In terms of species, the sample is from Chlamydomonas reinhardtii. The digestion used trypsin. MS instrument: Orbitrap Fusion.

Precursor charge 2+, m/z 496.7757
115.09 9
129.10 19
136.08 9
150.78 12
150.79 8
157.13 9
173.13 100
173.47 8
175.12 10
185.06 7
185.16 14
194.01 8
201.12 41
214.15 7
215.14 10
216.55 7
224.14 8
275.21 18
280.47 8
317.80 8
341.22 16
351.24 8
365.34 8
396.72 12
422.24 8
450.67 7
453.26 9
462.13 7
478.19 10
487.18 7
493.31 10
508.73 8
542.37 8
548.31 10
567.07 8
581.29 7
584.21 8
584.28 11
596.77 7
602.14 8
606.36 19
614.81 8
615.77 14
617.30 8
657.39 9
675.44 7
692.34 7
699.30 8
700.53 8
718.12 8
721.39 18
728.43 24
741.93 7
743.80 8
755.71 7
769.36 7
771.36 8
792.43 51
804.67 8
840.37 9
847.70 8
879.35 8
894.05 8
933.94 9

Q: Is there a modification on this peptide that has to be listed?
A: The answer is yes: oxidation on M7.

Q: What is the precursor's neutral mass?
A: M = (m/z − 1.00728) × 2 = 991.537 Da.

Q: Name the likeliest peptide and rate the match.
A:
* SLADALM(ox)KK (confidence 99%)

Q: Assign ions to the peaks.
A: 129.10 y1-H2O, 173.13 a2, 201.12 b2, 275.21 y2, 396.72 y7 2+, 422.24 y3, 453.26 y8 2+, 542.37 y5-CH4SO, 606.36 y5, 657.39 y6-CH4SO, 721.39 y6, 728.43 y7-CH4SO, 792.43 y7